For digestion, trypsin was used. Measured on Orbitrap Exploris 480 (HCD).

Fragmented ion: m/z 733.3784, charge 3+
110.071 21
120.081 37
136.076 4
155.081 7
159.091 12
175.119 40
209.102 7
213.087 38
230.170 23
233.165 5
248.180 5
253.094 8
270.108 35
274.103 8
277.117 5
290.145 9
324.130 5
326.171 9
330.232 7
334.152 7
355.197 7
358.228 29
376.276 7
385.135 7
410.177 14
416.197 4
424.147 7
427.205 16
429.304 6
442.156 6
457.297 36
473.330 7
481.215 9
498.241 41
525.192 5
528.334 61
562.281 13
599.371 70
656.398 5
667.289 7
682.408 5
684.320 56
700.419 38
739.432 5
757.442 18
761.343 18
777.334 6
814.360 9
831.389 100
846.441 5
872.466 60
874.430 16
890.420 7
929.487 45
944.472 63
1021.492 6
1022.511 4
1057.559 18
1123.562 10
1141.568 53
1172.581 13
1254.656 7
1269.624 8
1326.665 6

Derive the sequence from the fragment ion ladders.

The neutral mass of the precursor (m/z 733.3784, 3+) is 2197.113 Da.

y fragments, read from the C-terminus, starting with one water and one proton (19.018):
y1 175.119: +156.101 = R
y2 290.145: +115.026 = D
y3 427.205: +137.060 = H
y4 498.241: +71.036 = A
y5 684.320: +186.079 = W
y6 831.389: +147.069 = F
y7 944.472: +113.083 = L/I
y8 1057.559: +113.087 = L/I
y9 1172.581: +115.022 = D
y10 1269.624: +97.043 = P
y11 1326.665: +57.041 = G
Last y ion to whole peptide (MH+): 871.46 = a gap, left open

Start at 1.007 (a proton) and follow the b series from the N-terminus:
b1 358.228: +357.221 = Q with the terminal +229.16
b2 457.297: +99.069 = V
b3 528.334: +71.037 = A
b4 599.371: +71.037 = A
b5 700.419: +101.048 = T
b6 757.442: +57.023 = G
b7 872.466: +115.024 = D
b8 929.487: +57.021 = G
b10 1141.568: +212.081 = a gap (could be D + P, in either order)
b11 1254.656: +113.088 = L/I

Matched to [TMT6plex]-QVAATGDGPDIIFWAHDR, 2197.112 Da calc. Caveat: nothing in these steps tells L from I.

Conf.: 99%
Fragment ions: 110.071 = imm. H; 120.081 = imm. F; 155.081 = int(GP); 159.091 = imm. W; 175.119 = y1; 209.102 = int(AH); 213.087 = int(PD); 230.170 = intact tag; 253.094 = int(HD); 270.108 = int(DGP); 274.103 = int(TGD); 290.145 = y2; 324.130 = int(AHD); 326.171 = int(PDI); 330.232 = a1; 334.152 = y5-NH3^2+; 358.228 = b1; 385.135 = int(DGPD); 410.177 = y3-NH3; 416.197 = y6^2+; 427.205 = y3; 429.304 = a2; 457.297 = b2; 481.215 = y4-NH3; 498.241 = y4; 528.334 = b3; 599.371 = b4; 667.289 = y5-NH3; 682.408 = b5-H2O; 684.320 = y5; 700.419 = b5; 739.432 = b6-H2O; 757.442 = b6; 814.360 = y6-NH3; 831.389 = y6; 872.466 = b7; 929.487 = b8; 944.472 = y7; 1057.559 = y8; 1123.562 = b10-H2O; 1141.568 = b10; 1172.581 = y9; 1254.656 = b11; 1269.624 = y10; 1326.665 = y11